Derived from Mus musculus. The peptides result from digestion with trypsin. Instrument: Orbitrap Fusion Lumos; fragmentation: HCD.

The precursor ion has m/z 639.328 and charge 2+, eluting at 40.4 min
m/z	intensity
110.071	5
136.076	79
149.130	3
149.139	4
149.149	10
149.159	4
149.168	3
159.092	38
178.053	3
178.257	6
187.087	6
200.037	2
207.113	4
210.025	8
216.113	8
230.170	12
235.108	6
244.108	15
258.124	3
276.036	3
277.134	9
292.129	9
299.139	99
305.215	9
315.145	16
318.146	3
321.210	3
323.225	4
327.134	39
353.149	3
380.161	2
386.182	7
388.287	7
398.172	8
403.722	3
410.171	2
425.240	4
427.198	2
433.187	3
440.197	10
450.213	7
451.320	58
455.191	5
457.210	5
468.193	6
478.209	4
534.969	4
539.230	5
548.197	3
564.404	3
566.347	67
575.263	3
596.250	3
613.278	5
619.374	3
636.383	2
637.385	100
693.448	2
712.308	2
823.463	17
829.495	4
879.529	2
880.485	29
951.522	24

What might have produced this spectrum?
YYAGWADK[+304.2071]
ID confidence: confident

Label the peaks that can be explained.
Imm-Y (136.08); Imm-W (159.09); int YA-CO (207.11); int GW-CO (216.11); int YA (235.11); int GW (244.11); int WA (258.12); int YAG (292.13); a2 (299.14); intact tag (305.22); int AGW (315.15); b2 (327.13); b3-H2O (380.16); int AGWA (386.18); b3 (398.17); y4-NH3^2 (403.72); a4 (427.20); y1 (451.32); b4 (455.19); int YAGW (478.21); y2 (566.35); y3-H2O (619.37); y3 (637.39); b6 (712.31); y4 (823.46); y5 (880.49); y6 (951.52)